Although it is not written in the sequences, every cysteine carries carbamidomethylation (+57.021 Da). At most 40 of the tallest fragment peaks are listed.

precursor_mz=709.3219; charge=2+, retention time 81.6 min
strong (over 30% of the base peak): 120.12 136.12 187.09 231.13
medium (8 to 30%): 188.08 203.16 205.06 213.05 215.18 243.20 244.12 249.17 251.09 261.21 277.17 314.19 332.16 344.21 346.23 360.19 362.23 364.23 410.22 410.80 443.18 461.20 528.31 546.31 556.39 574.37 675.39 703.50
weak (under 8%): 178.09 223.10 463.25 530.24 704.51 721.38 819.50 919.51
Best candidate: TETELFESYIEG
P(correct): 99%
Mods: none
Chemical formula: C63H92N12O25
Calculated mass: 1416.6297 Da
Precursor error: -0.3 ppm
Cleavages seen: 6 of 11
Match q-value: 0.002
Precursor neutral mass: 1416.629 Da
Annotation: 187.09 [y2-H2O], 136.12 [immonium Y], 231.13 [b2], 120.12 [immonium F], 203.16 [a2], 556.39 [b5-H2O], 546.31 [a5], 574.37 [b5], 314.19 [b3-H2O], 443.18 [b4-H2O], 205.06 [y2], 461.20 [b4], 213.05 [b2-H2O], 332.16 [b3], 721.38 [b6], 463.25 [y4-H2O], 919.51 [b8-H2O]

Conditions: Digest: trypsin. Peptide fragmentation: HCD. Expect fragment mass errors of up to 0.5 m/z.